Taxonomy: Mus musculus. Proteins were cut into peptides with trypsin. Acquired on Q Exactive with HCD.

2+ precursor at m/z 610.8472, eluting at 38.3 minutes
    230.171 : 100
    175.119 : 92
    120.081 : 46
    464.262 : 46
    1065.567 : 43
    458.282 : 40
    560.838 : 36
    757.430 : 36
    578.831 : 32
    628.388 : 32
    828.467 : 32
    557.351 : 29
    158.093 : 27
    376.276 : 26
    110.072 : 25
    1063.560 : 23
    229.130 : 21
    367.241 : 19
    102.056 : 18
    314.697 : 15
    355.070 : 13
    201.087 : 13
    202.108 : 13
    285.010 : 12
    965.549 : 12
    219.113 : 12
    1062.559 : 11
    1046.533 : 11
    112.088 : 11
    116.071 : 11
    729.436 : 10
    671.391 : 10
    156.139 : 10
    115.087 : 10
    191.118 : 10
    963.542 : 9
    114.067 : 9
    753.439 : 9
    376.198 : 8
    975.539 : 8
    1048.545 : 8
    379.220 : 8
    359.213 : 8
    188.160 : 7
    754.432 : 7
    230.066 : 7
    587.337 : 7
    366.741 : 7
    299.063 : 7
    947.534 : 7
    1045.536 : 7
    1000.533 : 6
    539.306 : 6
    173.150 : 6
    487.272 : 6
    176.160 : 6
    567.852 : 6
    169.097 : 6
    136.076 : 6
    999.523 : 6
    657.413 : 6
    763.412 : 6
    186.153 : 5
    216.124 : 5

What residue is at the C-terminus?
Arginine, i.e. R.

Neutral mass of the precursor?
Neutral mass: 1219.680 Da; formula: (m/z − 1.00728) × 2.

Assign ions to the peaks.
y1 +R = 175.119, y4 +AFA = 464.262, y7 +VAE = 763.412, b1 +[TMT6plex]-K[Succinyl] = 458.282, b2 +V = 557.351, b3 +A = 628.388, b4 +E = 757.430, b4^2 = 379.220, b5 +A = 828.467, b6 +F = 975.539, y1-NH3 = 158.093, y2-NH3 = 229.130, y3-NH3 = 376.198, a4 = 729.436, imm(E) = 102.056, imm(R-NH3) = 112.088, imm(F) = 120.081, tag ion = 230.171

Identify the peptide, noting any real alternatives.
[TMT6plex]-K[Succinyl]VAEAFAR
Certainty: 90%

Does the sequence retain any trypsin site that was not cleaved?
None.

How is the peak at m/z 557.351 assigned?
m/z 557.351 is due to b2, that is, the first 2 residues (KV), charge 1+.